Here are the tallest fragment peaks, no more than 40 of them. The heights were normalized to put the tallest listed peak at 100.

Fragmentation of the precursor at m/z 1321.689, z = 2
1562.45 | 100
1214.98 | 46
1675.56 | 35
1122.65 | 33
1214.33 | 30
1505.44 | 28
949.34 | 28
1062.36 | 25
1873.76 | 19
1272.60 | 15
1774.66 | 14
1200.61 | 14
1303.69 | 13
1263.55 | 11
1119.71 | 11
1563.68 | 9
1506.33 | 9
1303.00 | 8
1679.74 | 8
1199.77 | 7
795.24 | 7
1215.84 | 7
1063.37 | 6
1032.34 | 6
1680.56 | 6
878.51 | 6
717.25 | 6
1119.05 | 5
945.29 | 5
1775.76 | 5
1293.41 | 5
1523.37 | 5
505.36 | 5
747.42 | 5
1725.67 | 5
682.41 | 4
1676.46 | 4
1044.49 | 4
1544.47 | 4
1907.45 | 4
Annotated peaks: y6 = 717.25, y9 = 1032.34, y11 = 1293.41, y13 = 1505.44, y14 = 1562.45, y15 = 1675.56, y16 = 1774.66, y17 = 1873.76, y21++ = 1122.65, b17 = 1725.67, y14-H2O = 1544.47, b10-H2O = 949.34, b11-H2O = 1062.36, b11-H2O isotope = 1063.37, y13 isotope = 1506.33, y15 isotope = 1676.46, y16 isotope = 1775.76
Candidate sequences: {"LATIPSSVVVLGPDNFDSIVLDENK": "90%"}
Mods: none
Chemical formula: C118H192N28O40
Calculated monoisotopic mass: 2641.3851 Da
Share of listed intensity explained: 58%
Bonds covered: 10 of 24
Source protein: Protein disulfide isomerase-like 2-2 (PDIL2-2, Q942L2)
Organism: Oryza sativa
Measured neutral mass: 2641.363 Da

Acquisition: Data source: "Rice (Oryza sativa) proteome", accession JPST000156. The sample was prepared from Oryza sativa. The digest was prepared with trypsin. Recorded on LTQ Orbitrap. The fragment scans are low resolution (about ±0.5 m/z).